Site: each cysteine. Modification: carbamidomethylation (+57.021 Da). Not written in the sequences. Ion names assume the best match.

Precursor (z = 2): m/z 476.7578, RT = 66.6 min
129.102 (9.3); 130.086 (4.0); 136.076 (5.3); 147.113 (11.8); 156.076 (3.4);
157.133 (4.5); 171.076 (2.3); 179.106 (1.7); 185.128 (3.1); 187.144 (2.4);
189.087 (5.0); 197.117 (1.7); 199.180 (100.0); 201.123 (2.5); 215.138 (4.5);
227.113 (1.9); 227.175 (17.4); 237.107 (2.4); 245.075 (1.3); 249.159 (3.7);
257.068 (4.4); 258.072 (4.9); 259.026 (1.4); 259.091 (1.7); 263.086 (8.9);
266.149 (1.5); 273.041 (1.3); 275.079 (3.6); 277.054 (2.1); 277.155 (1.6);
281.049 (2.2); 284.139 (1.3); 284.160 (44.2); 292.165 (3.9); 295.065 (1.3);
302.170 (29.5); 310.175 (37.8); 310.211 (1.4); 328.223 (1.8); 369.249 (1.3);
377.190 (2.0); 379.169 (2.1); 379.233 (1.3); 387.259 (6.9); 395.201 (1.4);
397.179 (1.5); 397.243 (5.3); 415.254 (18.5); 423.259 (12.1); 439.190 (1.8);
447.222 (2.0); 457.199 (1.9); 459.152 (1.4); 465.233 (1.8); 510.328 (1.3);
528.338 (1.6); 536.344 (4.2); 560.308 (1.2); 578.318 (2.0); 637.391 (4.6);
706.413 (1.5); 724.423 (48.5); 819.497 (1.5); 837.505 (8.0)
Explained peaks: y1 = 147.113 | y2 = 310.175 | y3 = 423.259 | y4 = 536.344 | y1-H2O = 129.102 | y1-NH3 = 130.086 | y2-H2O = 292.165 | immonium Y = 136.076
Best candidate: ETWLIYK
Posterior probability: 40%
Other contenders: ALLADIEAH 25%
The fragments do not clearly separate these candidates.
Neutral mass: 951.501 Da

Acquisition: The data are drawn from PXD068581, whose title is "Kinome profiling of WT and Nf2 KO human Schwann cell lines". Taxon: Homo sapiens. Sample conditions: strain: hTERT ipn02.3 2lambda Schwann cell line; material: cultured Schwann cells; genotype: NF2 knockout; clone: NF2 knockout clone 3; medium: DMEM with 10% fetal bovine serum; extract: multiplexed kinase inhibitor bead (MIB) enrichment. Proteolysis was carried out with trypsin. Note that the data were acquired on Q Exactive HF with HCD fragmentation.